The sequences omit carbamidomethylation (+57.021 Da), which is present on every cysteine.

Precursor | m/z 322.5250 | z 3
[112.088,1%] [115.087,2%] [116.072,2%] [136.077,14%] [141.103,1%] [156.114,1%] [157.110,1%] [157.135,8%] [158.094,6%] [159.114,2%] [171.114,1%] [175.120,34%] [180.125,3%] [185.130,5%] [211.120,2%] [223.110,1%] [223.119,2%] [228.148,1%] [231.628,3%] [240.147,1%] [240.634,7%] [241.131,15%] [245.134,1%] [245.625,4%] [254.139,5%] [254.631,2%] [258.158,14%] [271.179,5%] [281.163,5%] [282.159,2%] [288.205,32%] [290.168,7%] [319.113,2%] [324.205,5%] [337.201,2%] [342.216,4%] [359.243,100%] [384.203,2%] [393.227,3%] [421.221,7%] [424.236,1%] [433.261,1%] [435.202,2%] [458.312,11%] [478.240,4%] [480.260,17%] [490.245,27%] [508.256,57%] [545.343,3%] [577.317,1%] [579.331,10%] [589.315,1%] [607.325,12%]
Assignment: TRYSVALR
How sure: secure
Modified residues: none | Monoisotopic mass: 964.5454 Da | Intensity explained: 86% | Bond coverage: 6 of 7 | Source protein: SH3 domain-binding protein 5-like (SH3BP5L, Q7L8J4) | Location: 255-262 | Taxon: Homo sapiens | Observed mass: 964.553 Da | Residues whose order the peaks leave open: T1-R2
Assigned peaks: 359.243 (y3), 508.256 (b4), 175.120 (y1), 288.205 (y2), 490.245 (b4-H2O), 480.260 (a4), 241.131 (b2-NH3), 258.158 (b2), 136.077 (immonium Y), 607.325 (b5), 458.312 (y4), 579.331 (a5), 157.135 (internal AL-CO), 421.221 (b3), 158.094 (y1-NH3), 271.179 (y2-NH3), 185.130 (internal AL), 342.216 (y3-NH3), 245.625 (b4-H2O++), 393.227 (a3), 545.343 (y5), 180.125 (y3++), 254.631 (b4++), 157.110 (y1-H2O), 112.088 (immonium R-NH3), 240.147 (b2-H2O), 589.315 (b5-H2O), 171.114 (internal VA)

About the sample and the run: Sample species: Homo sapiens. Protease used: trypsin. These are HCD spectra.